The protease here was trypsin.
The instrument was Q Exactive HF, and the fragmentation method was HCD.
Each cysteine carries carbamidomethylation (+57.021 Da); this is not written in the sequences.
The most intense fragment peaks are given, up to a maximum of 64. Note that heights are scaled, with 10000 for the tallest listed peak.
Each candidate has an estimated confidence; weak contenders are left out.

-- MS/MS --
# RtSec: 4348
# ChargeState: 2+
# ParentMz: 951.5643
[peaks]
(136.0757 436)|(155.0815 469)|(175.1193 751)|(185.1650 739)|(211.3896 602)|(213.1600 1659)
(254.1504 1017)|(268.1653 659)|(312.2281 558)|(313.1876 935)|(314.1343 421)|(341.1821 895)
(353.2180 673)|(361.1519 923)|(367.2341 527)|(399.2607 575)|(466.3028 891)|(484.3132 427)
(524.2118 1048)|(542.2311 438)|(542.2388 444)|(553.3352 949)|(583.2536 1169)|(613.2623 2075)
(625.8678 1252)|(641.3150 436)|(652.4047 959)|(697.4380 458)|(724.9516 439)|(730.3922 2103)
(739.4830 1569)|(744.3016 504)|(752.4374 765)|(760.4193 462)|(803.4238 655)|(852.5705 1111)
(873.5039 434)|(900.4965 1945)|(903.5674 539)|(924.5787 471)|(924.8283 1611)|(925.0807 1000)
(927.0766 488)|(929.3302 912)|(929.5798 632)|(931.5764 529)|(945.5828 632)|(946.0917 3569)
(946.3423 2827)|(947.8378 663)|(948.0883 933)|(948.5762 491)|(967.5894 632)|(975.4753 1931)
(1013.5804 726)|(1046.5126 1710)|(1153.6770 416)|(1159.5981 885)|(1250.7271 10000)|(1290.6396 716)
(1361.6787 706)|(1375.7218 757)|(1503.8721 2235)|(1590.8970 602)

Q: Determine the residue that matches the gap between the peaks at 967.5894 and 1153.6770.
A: The step is 186.0876; tryptophan (W) has residue mass 186.0793 and matches it.

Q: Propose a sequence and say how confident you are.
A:
- IVVSPGVPWDIPLLVAAR (99%)

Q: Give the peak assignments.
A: 175.1193 -> y1; 739.4830 -> y7; 852.5705 -> y8; 967.5894 -> y9; 1153.6770 -> y10; 1250.7271 -> y11; 625.8678 -> y11++; 1503.8721 -> y14; 752.4374 -> y14++; 1590.8970 -> y15; 213.1600 -> b2; 312.2281 -> b3; 399.2607 -> b4; 553.3352 -> b6; 652.4047 -> b7; 185.1650 -> a2; 254.1504 -> int(PGV); 341.1821 -> int(VSPG)